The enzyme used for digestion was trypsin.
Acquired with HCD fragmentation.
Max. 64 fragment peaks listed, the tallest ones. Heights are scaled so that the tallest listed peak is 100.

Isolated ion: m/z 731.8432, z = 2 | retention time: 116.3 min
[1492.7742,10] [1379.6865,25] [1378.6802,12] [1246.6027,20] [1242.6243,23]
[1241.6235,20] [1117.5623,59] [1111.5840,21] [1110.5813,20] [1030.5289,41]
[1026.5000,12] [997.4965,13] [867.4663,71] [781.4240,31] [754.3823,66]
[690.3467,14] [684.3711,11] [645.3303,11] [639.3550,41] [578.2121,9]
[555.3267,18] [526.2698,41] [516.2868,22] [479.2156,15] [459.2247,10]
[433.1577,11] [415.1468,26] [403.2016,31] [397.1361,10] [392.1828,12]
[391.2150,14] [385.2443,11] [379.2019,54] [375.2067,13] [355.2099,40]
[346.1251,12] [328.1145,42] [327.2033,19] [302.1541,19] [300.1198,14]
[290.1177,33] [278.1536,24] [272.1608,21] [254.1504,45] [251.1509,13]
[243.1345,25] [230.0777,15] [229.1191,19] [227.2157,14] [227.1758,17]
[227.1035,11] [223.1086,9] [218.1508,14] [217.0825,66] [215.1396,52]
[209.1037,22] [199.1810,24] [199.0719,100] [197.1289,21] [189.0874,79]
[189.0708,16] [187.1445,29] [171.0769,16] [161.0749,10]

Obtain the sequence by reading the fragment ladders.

Precursor m/z 731.8432, charge 2+, neutral mass 1461.672 Da.

y ions: C-terminus first, starting mass water plus a proton (19.018):
y2 278.1536: +259.1358 = possibly K + M (order not shown)
y3 379.2019: +101.0483 = T
y4 526.2698: +147.0679 = F
y5 639.3550: +113.0852 = L/I
y6 754.3823: +115.0273 = D
y7 867.4663: +113.0840 = L/I
y8 1030.5289: +163.0626 = Y
y9 1117.5623: +87.0334 = S
y10 1246.6027: +129.0404 = E
Spacing between the final y ion and MH+: 216.08 = possibly C + L/I, or D + T, or E + S (order not shown)

Stepping through the b ions from the N-terminus, beginning from a proton (1.007):
b2 217.0825: +216.0752 = possibly C + L/I, or D + T, or E + S (order not shown)
b3 346.1251: +129.0426 = E
b4 433.1577: +87.0326 = S

These singly charged ions give only part of the sequence: {216.0752}ESYLDLFT{259.1358}. Leu and Ile weigh the same, so both are written L.

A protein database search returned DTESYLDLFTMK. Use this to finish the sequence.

Gap 216.0752 -> DT (216.075)
Gap 259.1358 -> MK (259.135)
Whole peptide: calculated 1461.670 Da, measured 1461.672.

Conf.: secure
Annotated peaks: a2 = 189.09, b2-H2O = 199.07, b2 = 217.08, internal LD = 229.12, y2 = 278.15, b3-H2O = 328.11, b3 = 346.13, y3 = 379.20, internal YLD = 392.18, b4-H2O = 415.15, b4 = 433.16, internal SYLD = 479.22, y4 = 526.27, b5-H2O = 578.21, y5 = 639.36, y6 = 754.38, y7 = 867.47, y8 = 1030.53, y9 = 1117.56, y10 = 1246.60
Probably co-isolated: ITGMLLEIDNSELLHMLESPESLHAK (4+), giving b2 = 215.14, y2 = 218.15, b3 = 272.16, y3 = 355.21, b4 = 403.20, b5 = 516.29, y5 = 555.33, y6 = 684.37, y7 = 781.42, y9 = 997.50, y10 = 1110.58, y11 = 1241.62, y12 = 1378.68